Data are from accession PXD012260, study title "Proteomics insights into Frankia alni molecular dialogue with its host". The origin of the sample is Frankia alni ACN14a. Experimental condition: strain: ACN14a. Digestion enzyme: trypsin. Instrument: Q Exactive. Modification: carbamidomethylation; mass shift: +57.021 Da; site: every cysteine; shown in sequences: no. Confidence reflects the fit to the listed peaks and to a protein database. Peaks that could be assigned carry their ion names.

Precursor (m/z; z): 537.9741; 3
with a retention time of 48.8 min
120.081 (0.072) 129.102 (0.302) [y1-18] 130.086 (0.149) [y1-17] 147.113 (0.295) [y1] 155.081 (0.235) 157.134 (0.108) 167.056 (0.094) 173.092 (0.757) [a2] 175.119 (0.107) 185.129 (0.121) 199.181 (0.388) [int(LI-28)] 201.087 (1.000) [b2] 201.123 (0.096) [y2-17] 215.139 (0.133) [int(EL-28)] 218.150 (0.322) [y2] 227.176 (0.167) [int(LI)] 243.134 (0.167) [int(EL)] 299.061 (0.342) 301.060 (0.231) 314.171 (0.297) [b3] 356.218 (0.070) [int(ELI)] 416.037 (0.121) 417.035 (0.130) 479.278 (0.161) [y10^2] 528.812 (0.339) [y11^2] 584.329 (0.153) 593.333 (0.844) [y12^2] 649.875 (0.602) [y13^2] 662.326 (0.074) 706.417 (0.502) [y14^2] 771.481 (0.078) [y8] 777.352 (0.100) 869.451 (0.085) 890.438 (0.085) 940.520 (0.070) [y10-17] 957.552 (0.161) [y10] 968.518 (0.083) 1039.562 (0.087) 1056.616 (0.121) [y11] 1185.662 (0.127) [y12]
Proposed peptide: AELIEVADRLGAGVAK
P(correct): 99%
Mods: none; Theoretical neutral mass: 1610.8992 Da; Share of listed intensity explained: 76%; Bonds covered: 8 of 15; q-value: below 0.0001; Protein match: Pyruvate dehydrogenase (FRAAL1802, Q0RPS6); Organism: Frankia alni; Observed mass: 1610.900 Da